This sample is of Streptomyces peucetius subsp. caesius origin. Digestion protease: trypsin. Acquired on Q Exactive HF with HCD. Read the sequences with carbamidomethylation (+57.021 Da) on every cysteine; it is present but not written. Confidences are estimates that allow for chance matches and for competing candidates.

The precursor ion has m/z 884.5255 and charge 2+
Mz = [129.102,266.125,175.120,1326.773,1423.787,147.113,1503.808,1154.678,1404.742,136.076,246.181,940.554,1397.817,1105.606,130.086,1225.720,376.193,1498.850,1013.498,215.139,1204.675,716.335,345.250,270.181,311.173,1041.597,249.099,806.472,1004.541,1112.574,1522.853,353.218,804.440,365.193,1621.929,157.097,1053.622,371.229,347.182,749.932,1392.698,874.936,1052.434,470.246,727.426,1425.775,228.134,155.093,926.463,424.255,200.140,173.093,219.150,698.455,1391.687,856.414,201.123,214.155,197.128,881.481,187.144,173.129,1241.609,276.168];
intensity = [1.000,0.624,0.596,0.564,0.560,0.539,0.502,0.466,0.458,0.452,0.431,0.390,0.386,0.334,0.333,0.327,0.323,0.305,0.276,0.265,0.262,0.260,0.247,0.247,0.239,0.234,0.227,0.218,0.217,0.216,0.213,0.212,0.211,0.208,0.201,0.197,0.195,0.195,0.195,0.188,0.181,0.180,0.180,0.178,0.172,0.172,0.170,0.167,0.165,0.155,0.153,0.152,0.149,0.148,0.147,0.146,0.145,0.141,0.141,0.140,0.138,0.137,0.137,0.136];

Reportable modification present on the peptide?
None to report.

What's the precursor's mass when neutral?
The m/z less the proton mass (1.00728), all multiplied by 2, is 1767.036 Da.

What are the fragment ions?
| m/z | ion |
|---|---|
| 129.10 | a2 |
| 130.09 | y1-NH3 |
| 147.11 | y1 |
| 157.10 | b2 |
| 173.09 | int. TA |
| 187.14 | int. LT-CO |
| 197.13 | int. PV |
| 215.14 | int. LT |
| 246.18 | y2 |
| 270.18 | b3 |
| 345.25 | y3 |
| 353.22 | b4-H2O |
| 371.23 | b4 |
| 424.26 | b5-H2O |
| 727.43 | y7 |
| 749.93 | y15++ |
| 806.47 | y16++ |
| 940.55 | y9 |
| 1041.60 | b11 |
| 1053.62 | y10 |
| 1154.68 | y11 |
| 1225.72 | y12 |
| 1326.77 | y13 |
| 1397.82 | y14 |
| 1423.79 | b15 |
| 1498.85 | y15 |
| 1522.85 | b16 |
| 1621.93 | b17 |

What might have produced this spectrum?
GVLTATATLGRPVADVVK
Match confidence: secure, 99%

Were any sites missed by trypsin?
It has none.

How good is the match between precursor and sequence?
The mass error is +6.2 ppm, as the calculated m/z is 884.5200.

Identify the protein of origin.
DUF4442 domain-containing protein (OGH68_05030, A0ABY6I1P2), residues 96 to 113.